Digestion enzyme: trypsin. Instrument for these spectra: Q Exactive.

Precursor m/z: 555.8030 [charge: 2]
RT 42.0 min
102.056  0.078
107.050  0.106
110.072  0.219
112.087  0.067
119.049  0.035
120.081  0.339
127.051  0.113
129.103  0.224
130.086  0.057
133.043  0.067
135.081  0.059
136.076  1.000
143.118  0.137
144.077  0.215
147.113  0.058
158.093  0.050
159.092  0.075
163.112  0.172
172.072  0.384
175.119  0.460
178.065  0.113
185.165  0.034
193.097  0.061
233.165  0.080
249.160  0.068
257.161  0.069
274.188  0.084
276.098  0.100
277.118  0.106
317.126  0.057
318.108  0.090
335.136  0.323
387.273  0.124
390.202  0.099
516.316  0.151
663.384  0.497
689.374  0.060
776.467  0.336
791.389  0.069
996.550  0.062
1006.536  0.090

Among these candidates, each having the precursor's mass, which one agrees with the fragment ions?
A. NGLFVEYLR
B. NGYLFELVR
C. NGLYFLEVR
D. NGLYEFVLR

Candidate B, NGYLFELVR. Matched ions (b and y): 3 for A, 9 for B, 6 for C and 5 for D.

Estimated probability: 99%
Peak annotations:
m/z 136.076: immonium Y
m/z 663.384: y5
m/z 175.119: y1
m/z 172.072: b2
m/z 120.081: immonium F
m/z 776.467: y6
m/z 335.136: b3
m/z 144.077: a2
m/z 516.316: y4
m/z 387.273: y3
m/z 277.118: int(FE)
m/z 390.202: int(LFE)
m/z 318.108: b3-17
m/z 274.188: y2
m/z 102.056: immonium E
m/z 257.161: y2-17
m/z 112.087: immonium R-17
m/z 996.550: y8
m/z 317.126: b3-18
m/z 158.093: y1-17